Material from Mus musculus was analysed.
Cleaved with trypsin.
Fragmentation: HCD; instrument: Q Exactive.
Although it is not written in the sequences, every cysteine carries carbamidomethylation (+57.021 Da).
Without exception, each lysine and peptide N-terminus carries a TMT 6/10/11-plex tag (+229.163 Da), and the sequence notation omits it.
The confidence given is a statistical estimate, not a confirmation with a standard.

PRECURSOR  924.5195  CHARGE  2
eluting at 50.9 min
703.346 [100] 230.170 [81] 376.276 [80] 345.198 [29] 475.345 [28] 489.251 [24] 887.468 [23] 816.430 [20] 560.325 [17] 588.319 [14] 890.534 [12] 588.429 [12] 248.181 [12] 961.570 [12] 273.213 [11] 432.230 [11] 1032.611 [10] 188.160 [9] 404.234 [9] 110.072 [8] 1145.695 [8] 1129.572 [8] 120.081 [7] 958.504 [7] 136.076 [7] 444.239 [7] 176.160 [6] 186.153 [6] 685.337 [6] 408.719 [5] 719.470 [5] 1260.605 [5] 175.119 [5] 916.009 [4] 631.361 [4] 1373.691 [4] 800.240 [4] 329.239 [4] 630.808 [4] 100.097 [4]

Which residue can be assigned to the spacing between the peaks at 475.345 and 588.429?
The spacing of 113.084 matches leucine or isoleucine (L/I), whose residue mass is 113.084.

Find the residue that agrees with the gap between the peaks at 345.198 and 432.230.
The distance between the peaks is 87.032, which fits the residue mass of serine (S), 87.032.

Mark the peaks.
376.276: y1; 475.345: y2; 588.429: y3; 719.470: y4; 890.534: y6; 961.570: y7; 1032.611: y8; 1145.695: y9; 345.198: b1; 432.230: b2; 489.251: b3; 588.319: b4; 703.346: b5; 816.430: b6; 887.468: b7; 958.504: b8; 1129.572: b10; 1260.605: b11; 1373.691: b12; 685.337: b5-H2O; 404.234: a2; 560.325: a4; 916.009: precursor-NH3^2+; 230.170: cleaved tag

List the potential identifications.
DSGVDIAAGNMLVK
Probability correct: 99%
Close rivals: -

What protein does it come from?
Trifunctional purine biosynthetic protein adenosine-3 (Gart, Q64737), residues 439 to 452.

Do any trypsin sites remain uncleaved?
No missed cleavages.

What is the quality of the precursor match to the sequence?
Expected m/z 924.5187; deviation +0.9 ppm.

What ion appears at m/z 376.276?
m/z 376.276 is y1: the last residue (K), charge 1+.